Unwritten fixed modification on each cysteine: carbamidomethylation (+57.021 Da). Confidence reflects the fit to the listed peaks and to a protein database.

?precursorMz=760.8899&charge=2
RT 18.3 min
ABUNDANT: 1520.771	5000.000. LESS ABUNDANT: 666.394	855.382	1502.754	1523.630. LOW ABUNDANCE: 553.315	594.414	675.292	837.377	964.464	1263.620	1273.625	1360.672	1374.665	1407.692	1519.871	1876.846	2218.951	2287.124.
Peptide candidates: {"IPAIRDPHEDETK": "90%"}
Modifications: none | Formula: C65H105N19O23 | Monoisotopic mass: 1519.7631 Da | Explained intensity: 63% | Backbone bonds with an ion: 4 of 12 | Neutral mass: 1519.765 Da | Residues the ladder does not order: P2-D6, P7-E11
Fragment assignments:
ion	m/z
b6	666.394
y7-H2O	837.377
y7	855.382
b11	1273.625
b12	1374.665
y12	1407.692
parent	1520.771

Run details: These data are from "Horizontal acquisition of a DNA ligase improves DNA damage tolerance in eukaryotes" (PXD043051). The origin of the sample is Adineta vaga. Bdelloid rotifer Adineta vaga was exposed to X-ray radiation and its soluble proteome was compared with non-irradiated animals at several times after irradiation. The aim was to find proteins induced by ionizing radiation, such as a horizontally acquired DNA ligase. Conditions of this sample: material: whole animal soluble protein extract. enzyme=trypsin. These spectra were measured on timsTOF Pro.